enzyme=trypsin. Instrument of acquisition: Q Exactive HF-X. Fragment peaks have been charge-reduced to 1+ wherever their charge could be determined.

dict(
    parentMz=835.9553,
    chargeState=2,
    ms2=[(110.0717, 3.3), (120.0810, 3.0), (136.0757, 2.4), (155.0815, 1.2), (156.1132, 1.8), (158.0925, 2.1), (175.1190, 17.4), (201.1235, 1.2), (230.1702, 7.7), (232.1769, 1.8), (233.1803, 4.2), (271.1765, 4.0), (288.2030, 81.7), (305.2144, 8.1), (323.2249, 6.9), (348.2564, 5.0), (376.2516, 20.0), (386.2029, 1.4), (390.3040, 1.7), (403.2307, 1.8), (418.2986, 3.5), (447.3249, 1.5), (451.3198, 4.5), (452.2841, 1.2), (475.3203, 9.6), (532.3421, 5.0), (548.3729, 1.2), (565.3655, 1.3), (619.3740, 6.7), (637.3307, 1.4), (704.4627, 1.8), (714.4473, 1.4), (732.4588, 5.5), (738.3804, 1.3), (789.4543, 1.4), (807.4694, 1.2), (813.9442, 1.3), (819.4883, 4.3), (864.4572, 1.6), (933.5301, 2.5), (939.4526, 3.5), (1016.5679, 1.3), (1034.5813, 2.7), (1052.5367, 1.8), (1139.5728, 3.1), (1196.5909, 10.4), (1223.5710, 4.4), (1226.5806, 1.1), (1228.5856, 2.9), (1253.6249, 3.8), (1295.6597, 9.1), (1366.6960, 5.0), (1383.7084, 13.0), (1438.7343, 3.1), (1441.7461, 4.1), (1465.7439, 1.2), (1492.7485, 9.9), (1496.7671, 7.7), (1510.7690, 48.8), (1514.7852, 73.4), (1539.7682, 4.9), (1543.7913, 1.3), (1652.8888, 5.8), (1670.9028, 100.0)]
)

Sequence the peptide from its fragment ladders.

The precursor's neutral mass is 1669.896 Da, given m/z 835.9553 and charge 2+.

y ladder as read from the C-terminus, with water plus a proton (19.018) as the base:
y1 175.1190: +156.1012 = R
y2 288.2030: +113.0840 = L/I
y3 403.2307: +115.0277 = D
y5 637.3307: +234.1000 = maybe A + Y, or F + S, or H + P; order not shown
y6 738.3804: +101.0497 = T
y8 939.4526: +201.0722 = maybe N + S; order not shown
y9 1052.5367: +113.0841 = L/I
y10 1139.5728: +87.0361 = S
y11 1196.5909: +57.0181 = G
y12 1295.6597: +99.0688 = V
Delta mass, final y ion to intact peptide (MH+): 375.24 = A with the terminal +304.21

b ladder (N-terminus first), start = proton (1.007):
b1 376.2516: +375.2443 = A with the terminal +304.21
b2 475.3203: +99.0687 = V
b3 532.3421: +57.0218 = G
b4 619.3740: +87.0319 = S
b5 732.4588: +113.0848 = L/I
b6 819.4883: +87.0295 = S
b7 933.5301: +114.0418 = N
b8 1034.5813: +101.0512 = T
b? 1383.7084: +349.1271 = maybe W + Y; order not shown
Gap from the last b ion to MH+ - H2O: 269.18 = maybe L/I + R; order not shown

What the steps support is (tmtpro)-AVGSLSNT(234.1000 Da)DLR; they leave the rest open. Read L as L or I.

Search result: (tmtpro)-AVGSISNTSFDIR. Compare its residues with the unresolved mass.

The gap of 234.1000 is SF, calculated 234.100.
The whole peptide comes to 1669.896 Da, against 1669.896 measured.

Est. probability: 99%
What each peak is: y1+ = 175.1190; y2+ = 288.2030; y3+ = 403.2307; y5+ = 637.3307; y6+ = 738.3804; y8+ = 939.4526; y9+ = 1052.5367; y10+ = 1139.5728; y11+ = 1196.5909; y12+ = 1295.6597; b1+ = 376.2516; b2+ = 475.3203; b3+ = 532.3421; b4+ = 619.3740; b5+ = 732.4588; b6+ = 819.4883; b7+ = 933.5301; b8+ = 1034.5813; b11+ = 1383.7084; y1-NH3+ = 158.0925; y2-NH3+ = 271.1765; y3-NH3+ = 386.2029; b5-H2O+ = 714.4473; b8-H2O+ = 1016.5679; a1+ = 348.2564; a2+ = 447.3249; a5+ = 704.4627; precursor+ = 1670.9028; int SI = 201.1235; imm(F) = 120.0810; intact tag = 305.2144